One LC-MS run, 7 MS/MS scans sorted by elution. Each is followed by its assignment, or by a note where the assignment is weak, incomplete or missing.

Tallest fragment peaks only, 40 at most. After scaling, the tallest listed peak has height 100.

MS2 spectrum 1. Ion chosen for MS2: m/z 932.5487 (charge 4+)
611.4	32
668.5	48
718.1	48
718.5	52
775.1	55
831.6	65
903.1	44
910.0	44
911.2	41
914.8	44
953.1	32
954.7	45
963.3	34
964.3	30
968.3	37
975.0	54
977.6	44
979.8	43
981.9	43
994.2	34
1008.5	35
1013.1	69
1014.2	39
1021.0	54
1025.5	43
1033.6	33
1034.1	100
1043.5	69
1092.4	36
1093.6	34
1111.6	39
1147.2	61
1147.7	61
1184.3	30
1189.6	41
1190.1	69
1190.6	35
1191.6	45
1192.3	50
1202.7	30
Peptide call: [TMTpro]-K[TMTpro]TAALQNVNISGSFELQLYTGK[TMTpro]K[TMTpro]
Reliability: 0.70
Explained peaks:
mz,ion
718.1,b8(2+)
1021.0,b14(2+)
1034.1,y13(2+)
1147.2,y15(2+)

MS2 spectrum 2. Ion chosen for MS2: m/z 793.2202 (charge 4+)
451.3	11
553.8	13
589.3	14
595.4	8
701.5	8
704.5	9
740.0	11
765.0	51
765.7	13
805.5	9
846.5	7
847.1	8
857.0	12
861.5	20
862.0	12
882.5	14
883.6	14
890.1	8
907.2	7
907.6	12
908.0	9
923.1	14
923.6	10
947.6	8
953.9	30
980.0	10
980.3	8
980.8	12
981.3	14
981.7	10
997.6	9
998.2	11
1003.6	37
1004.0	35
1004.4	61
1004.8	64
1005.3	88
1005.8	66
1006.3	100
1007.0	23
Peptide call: [TMTpro]-VVSTNYK[TMTpro]QYAMVFFK[TMTpro]K[TMTpro]
Reliability: 0.90
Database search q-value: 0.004
Explained peaks:
mz,ion
451.3,y1
589.3,y4(2+)
704.5,y6(2+)
740.0,y7(2+)
765.0,b8(2+)
805.5,b5
846.5,b9(2+)
890.1,y14(3+)
907.2,b15(3+)
923.1,y15(3+)
947.6,b11(2+)
997.6,b12(2+)

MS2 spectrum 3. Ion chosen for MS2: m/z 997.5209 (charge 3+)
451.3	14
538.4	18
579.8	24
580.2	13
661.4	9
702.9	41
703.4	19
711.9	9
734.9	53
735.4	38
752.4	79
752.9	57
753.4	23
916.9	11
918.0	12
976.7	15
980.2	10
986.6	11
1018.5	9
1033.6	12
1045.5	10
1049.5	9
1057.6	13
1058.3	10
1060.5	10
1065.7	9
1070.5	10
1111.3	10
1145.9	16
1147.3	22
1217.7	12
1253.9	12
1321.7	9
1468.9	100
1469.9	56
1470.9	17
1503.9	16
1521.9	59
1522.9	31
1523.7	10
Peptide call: no confident match

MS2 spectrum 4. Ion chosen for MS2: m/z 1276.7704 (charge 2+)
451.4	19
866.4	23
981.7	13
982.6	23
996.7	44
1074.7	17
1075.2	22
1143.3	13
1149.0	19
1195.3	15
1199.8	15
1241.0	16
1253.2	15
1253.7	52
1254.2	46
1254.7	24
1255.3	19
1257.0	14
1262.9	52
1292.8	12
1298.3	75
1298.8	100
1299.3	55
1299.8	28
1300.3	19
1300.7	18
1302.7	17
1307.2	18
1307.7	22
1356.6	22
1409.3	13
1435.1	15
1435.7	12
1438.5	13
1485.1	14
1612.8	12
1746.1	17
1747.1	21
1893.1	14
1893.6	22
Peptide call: [TMTpro]-LLIVSNPVDILTYVAWK[TMTpro]
Reliability: 0.45
Lower-ranked matches: [TMTpro]-MK[TMTpro]QFPEVIK[TMTpro]YLSR at M+1 (0.05)
Explained peaks for the leading candidate:
mz,ion
451.4,y1
1746.1,b13
1747.1,b13 M+1

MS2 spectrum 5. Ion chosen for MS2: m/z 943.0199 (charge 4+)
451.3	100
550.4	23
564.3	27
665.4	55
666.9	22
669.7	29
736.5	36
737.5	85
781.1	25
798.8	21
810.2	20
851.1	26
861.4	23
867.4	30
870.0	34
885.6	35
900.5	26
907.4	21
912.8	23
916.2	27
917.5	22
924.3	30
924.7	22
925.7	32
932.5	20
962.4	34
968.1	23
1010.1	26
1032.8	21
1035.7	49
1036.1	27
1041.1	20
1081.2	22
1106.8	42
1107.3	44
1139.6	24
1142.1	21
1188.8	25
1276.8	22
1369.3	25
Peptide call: [TMTpro]-MVVGASGGTQITTATALAIIYNLWFGYDVK[TMTpro]
Reliability: 0.60
Explained peaks:
mz,ion
451.3,y1
550.4,y2
665.4,y3
861.4,y11(2+)
885.6,y5
932.5,b17(2+)
968.1,b18(2+)
1010.1,y14(2+)
1081.2,b20(2+)
1369.3,b24(2+)

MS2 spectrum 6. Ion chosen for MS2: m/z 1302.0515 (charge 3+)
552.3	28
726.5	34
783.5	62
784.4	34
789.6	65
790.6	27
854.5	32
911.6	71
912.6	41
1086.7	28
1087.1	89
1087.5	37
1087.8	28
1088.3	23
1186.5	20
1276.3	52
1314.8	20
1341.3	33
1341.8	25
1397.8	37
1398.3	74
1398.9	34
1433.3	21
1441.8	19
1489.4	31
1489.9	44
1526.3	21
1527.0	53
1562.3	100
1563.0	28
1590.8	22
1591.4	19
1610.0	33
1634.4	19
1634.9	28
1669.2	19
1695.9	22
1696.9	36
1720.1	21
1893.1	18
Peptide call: [TMTpro]-ALASAAPSQNVFFSPVSISVSLAMLSLGAGSSTK[TMTpro]
Reliability: 0.60
Explained peaks:
mz,ion
552.3,y2
726.5,y4
783.5,y5
784.4,y5 M+1
789.6,b6
790.6,b6 M+1
854.5,y6
911.6,y7
912.6,y7 M+1
1314.8,b11
1397.8,b25(2+)
1590.8,b13-18
1695.9,b14

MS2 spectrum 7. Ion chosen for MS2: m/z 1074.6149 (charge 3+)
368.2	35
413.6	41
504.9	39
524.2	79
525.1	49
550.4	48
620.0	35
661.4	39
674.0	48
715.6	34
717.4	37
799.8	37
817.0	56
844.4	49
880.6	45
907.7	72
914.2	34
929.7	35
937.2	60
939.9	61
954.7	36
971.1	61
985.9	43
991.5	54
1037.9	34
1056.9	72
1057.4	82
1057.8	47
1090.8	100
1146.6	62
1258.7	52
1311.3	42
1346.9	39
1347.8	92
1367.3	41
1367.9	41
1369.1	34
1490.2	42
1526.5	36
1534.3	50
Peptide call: [TMTpro]-ALLIFEVQQPFLFLLWDQQHK[TMTpro]
Reliability: 0.65
Explained peaks:
mz,ion
715.6,b4
844.4,y4
991.5,b6
1090.8,b7
1258.7,y7
1346.9,b9
1367.3,y19(2+)

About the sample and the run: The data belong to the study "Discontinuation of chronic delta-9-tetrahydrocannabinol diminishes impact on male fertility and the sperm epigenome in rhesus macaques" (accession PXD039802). Species sampled: Macaca mulatta. Experimental condition: run type: fraction series; material: seminal fluid; mixed conditions: pre-THC, moderate THC, heavy THC and post-discontinuation samples plus pooled reference. Proteolysis: trypsin. The mass spectrometer used for acquisition was Orbitrap Fusion. Fragments were measured at unit resolution, so match them within 0.5 m/z.